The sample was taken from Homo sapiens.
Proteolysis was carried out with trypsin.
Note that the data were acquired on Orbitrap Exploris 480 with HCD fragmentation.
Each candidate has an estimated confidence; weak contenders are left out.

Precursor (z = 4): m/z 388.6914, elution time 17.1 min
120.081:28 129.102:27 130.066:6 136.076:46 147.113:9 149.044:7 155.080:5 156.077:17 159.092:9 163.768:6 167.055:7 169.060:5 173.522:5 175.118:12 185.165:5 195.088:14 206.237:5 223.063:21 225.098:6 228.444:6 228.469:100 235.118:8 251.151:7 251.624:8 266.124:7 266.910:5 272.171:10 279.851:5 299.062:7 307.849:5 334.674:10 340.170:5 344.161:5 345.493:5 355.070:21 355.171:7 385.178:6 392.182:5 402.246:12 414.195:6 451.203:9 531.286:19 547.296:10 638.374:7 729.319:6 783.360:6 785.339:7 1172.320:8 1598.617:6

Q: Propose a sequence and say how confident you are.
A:
#1 GHRDTSMVHELNR 99%

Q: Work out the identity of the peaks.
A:
mz,ion
175.118,y1+
402.246,y3+
531.286,y4+
334.674,y5++
340.170,y11++++
195.088,b2+
156.077,b4+++
785.339,b7+
225.098,b4-NH3++